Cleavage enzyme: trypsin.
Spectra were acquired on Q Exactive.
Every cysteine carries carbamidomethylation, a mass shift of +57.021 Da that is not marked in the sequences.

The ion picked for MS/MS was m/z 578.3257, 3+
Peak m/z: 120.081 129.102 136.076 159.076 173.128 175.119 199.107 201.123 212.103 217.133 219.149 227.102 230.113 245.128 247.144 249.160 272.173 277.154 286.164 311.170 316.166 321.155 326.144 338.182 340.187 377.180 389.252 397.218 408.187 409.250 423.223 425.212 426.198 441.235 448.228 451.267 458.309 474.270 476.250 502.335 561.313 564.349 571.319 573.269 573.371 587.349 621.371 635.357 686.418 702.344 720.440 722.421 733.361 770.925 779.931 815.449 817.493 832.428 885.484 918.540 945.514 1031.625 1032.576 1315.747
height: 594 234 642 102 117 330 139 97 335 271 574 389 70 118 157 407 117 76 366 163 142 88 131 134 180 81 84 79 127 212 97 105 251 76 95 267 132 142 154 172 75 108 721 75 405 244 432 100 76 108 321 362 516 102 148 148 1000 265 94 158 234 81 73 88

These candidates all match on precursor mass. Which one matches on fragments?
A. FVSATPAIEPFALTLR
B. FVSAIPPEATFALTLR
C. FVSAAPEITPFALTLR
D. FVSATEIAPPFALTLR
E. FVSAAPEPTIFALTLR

C, i.e. FVSAAPEITPFALTLR.

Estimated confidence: near certain, 99%
Identified fragments:
  817.493 y7
  120.081 imm F
  219.149 a2
  573.371 y5
  212.103 internal-SAA-H2O
  175.119 y1
  720.440 y6
  409.250 y7²⁺
  340.187 internal-PEI
  502.335 y4
  918.540 y8
  247.144 b2
  476.250 b5
  316.166 b3-H2O
  702.344 b7
  389.252 y3
  1031.625 y9
  441.235 internal-PEIT
  230.113 internal-SAA
Likely also present: RYAGIGDVIVATVKDAIPGGNVK/4 at m/z 579.08, with b4 448.228, y5 474.270, b5 561.313, y6 571.319, b7 733.361, b8 832.428, b9 945.514, b13 1315.747